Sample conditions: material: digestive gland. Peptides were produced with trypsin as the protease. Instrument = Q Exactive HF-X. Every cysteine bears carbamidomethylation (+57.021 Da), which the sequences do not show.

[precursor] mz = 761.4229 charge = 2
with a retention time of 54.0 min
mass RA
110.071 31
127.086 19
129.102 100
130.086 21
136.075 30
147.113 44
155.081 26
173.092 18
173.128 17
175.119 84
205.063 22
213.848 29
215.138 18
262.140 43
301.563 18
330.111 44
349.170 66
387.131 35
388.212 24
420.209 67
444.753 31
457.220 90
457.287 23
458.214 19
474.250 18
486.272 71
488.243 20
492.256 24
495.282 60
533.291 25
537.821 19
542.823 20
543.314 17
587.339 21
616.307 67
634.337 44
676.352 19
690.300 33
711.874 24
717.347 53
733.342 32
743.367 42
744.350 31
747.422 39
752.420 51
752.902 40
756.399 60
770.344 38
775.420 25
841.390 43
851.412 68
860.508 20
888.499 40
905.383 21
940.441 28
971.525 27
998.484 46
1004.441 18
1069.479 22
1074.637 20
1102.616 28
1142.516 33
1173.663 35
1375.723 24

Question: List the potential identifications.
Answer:
  GPIRDHVITIASDK, 99%

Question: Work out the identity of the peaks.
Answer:
110.071 → Imm-H
127.086 → a2
129.102 → y1-H2O
130.086 → y1-NH3
147.113 → y1
155.081 → b2
215.138 → internal IT
262.140 → y2
349.170 → y3
388.212 → b7 2+
420.209 → y4
444.753 → b8 2+
486.272 → b9-H2O 2+
495.282 → b9 2+
533.291 → y5
542.823 → b10-H2O 2+
543.314 → b10-NH3 2+
587.339 → b11 2+
634.337 → y6
676.352 → b6
747.422 → y7
752.420 → precursor-H2O 2+
752.902 → precursor-NH3 2+
775.420 → b7
860.508 → a8
888.499 → b8
971.525 → b9-H2O
1074.637 → a10
1102.616 → b10
1173.663 → b11
1375.723 → b13

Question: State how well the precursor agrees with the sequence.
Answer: Error +0.1 ppm vs. calculated m/z 761.4228.

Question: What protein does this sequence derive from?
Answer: Aldose 1-epimerase (DPMN_086920, A0A9D4KT75, Dreissena polymorpha), residues 191 to 204.